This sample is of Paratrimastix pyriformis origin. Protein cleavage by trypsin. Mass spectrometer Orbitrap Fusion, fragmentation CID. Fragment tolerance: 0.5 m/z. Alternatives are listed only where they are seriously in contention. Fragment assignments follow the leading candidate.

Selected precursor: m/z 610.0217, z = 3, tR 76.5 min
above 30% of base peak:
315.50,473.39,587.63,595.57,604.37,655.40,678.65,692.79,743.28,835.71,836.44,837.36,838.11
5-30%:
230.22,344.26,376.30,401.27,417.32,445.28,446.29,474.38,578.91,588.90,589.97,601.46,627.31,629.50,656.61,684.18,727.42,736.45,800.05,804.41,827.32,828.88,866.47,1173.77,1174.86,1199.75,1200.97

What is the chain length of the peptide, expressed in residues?
It contains 13 residues.

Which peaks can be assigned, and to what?
315.50: y3 2+; 344.26: b1; 376.30: y1; 417.32: a2; 445.28: b2; 446.29: b2 iso1; 473.39: y2; 474.38: y2 iso1; 587.63: y9 2+; 604.37: precursor-H2O 3+; 629.50: y3; 655.40: b4; 678.65: b11 2+; 692.79: y11 2+; 743.28: y12 2+; 866.47: b7; 1173.77: y9; 1174.86: y9 iso1; 1199.75: b10

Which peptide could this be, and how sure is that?
[+229.1629]-NTPLPGGFADRPK[+229.1629], 99%